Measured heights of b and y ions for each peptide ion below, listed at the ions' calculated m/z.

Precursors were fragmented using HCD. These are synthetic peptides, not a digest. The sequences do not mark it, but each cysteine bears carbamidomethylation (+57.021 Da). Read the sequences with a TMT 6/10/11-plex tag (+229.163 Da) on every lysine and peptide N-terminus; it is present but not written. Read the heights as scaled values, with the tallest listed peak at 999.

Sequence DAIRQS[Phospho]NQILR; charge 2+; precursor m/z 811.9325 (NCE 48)
175.119; 999 "y(1)+" / 288.203; 160 "y(2)+"
345.197; 699 "b(1)+" / 401.287; 60 "y(3)+"
416.234; 599 "b(2)+" / 529.318; 470 "b(3)+"
643.389; 260 "y(5)+" / 685.419; 130 "b(4)+"

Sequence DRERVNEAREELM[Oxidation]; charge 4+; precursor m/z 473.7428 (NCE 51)
166.053; 631 "y(1)+" / 251.153; 386 "b(2)++"
262.819; 158 "b(4)+++" / 315.674; 158 "b(3)++"
333.856; 158 "b(6)+++" / 345.197; 999 "b(1)+"
376.870; 386 "b(7)+++" / 393.725; 140 "b(4)++"
400.549; 175 "b(8)+++" / 443.259; 263 "b(5)++"
452.583; 88 "b(9)+++" / 500.280; 158 "b(6)++"
501.298; 53 "b(2)+" / 564.802; 350 "b(7)++"
600.320; 596 "b(8)++" / 630.341; 245 "b(3)+"

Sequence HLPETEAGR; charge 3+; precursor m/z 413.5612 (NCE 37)
175.119; 150 "y(1)+" / 184.118; 60 "b(1)++"
232.140; 50 "y(2)+" / 240.660; 20 "b(2)++"
289.187; 20 "b(3)++" / 303.178; 250 "y(3)+"
353.708; 20 "b(4)++" / 367.229; 999 "b(1)+"
380.185; 40 "y(7)++" / 432.220; 120 "y(4)+"
480.313; 440 "b(2)+" / 533.268; 410 "y(5)+"
662.310; 250 "y(6)+" / 706.409; 10 "b(4)+"
759.363; 140 "y(7)+"

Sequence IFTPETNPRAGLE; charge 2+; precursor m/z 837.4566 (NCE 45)
148.060; 100 "y(1)+" / 261.145; 30 "y(2)+"
343.254; 999 "b(1)+" / 490.323; 529 "b(2)+"
545.304; 40 "y(5)+" / 591.370; 470 "b(3)+"
642.357; 400 "y(6)+" / 643.359; 80 "b(9)++"
756.400; 80 "y(7)+" / 817.466; 120 "b(5)+"
857.448; 220 "y(8)+" / 918.513; 40 "b(6)+"
986.490; 30 "y(9)+" / 1032.556; 50 "b(7)+"
1083.543; 150 "y(10)+" / 1184.591; 30 "y(11)+"
1331.659; 60 "y(12)+"

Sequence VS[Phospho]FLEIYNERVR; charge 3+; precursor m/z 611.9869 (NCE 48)
175.119; 999 "y(1)+" / 215.648; 140 "y(3)++"
274.187; 350 "y(2)+" / 280.169; 40 "y(4)++"
329.239; 450 "b(1)+" / 418.722; 80 "y(6)++"
430.288; 140 "y(3)+" / 475.264; 140 "y(7)++"
496.237; 90 "b(2)+" / 539.786; 40 "y(8)++"
559.331; 40 "y(4)+" / 596.328; 60 "y(9)++"
643.305; 40 "b(3)+" / 669.862; 40 "y(10)++"
673.374; 90 "y(5)+" / 756.389; 60 "b(4)+"
836.437; 80 "y(6)+" / 949.521; 70 "y(7)+"
1078.564; 40 "y(8)+"

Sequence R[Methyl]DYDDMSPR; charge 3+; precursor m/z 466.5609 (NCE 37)
136.589; 10 "y(2)++" / 175.119; 959 "y(1)+"
180.106; 20 "y(3)++" / 200.647; 70 "b(1)++"
245.626; 10 "y(4)++" / 258.161; 470 "b(2)++"
272.172; 260 "y(2)+" / 339.692; 50 "b(3)++"
359.204; 380 "y(3)+" / 397.206; 689 "b(4)++"
400.287; 10 "b(1)+" / 454.719; 999 "b(5)++"
490.244; 569 "y(4)+" / 515.314; 10 "b(2)+"
520.239; 140 "b(6)++" / 563.755; 240 "b(7)++"
605.271; 999 "y(5)+" / 612.282; 799 "b(8)++"
678.377; 10 "b(3)+" / 720.298; 90 "y(6)+"
793.404; 20 "b(4)+" / 883.361; 70 "y(7)+"
908.431; 50 "b(5)+" / 998.388; 150 "y(8)+"
1039.472; 10 "b(6)+" / 1126.504; 10 "b(7)+"

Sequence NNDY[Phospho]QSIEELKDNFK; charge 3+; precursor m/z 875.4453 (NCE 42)
344.213; 470 "b(1)+" / 376.276; 619 "y(1)+"
458.256; 240 "b(2)+" / 523.344; 270 "y(2)+"
555.340; 80 "y(5)++" / 573.283; 999 "b(3)+"
611.882; 150 "y(6)++" / 637.387; 589 "y(3)+"
676.403; 90 "y(7)++" / 740.924; 80 "y(8)++"
752.414; 300 "y(4)+" / 797.466; 50 "y(9)++"
816.313; 170 "b(4)+" / 840.982; 60 "y(10)++"
944.371; 140 "b(5)+" / 1031.403; 90 "b(6)+"
1109.672; 70 "y(5)+" / 1273.530; 50 "b(8)+"
1351.799; 50 "y(7)+" / 1480.841; 60 "y(8)+"

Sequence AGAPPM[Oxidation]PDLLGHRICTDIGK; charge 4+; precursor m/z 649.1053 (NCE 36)
301.207; 20 "b(1)+" / 358.229; 40 "b(2)+"
376.276; 80 "y(1)+" / 429.266; 999 "b(3)+"
433.297; 120 "y(2)+" / 526.319; 140 "b(4)+"
546.381; 120 "y(3)+" / 596.339; 30 "y(8)++"
608.672; 40 "y(14)+++" / 661.408; 30 "y(4)+"
664.869; 60 "y(9)++" / 693.380; 260 "y(10)++"
722.385; 20 "y(17)+++" / 749.922; 180 "y(11)++"
762.456; 30 "y(5)+" / 770.407; 130 "b(6)+"
806.464; 220 "y(12)++" / 863.977; 60 "y(13)++"
912.504; 649 "y(14)++" / 922.487; 30 "y(6)+"
982.487; 20 "b(8)+" / 986.021; 10 "y(15)++"
1034.548; 10 "y(16)++" / 1035.571; 40 "y(7)+"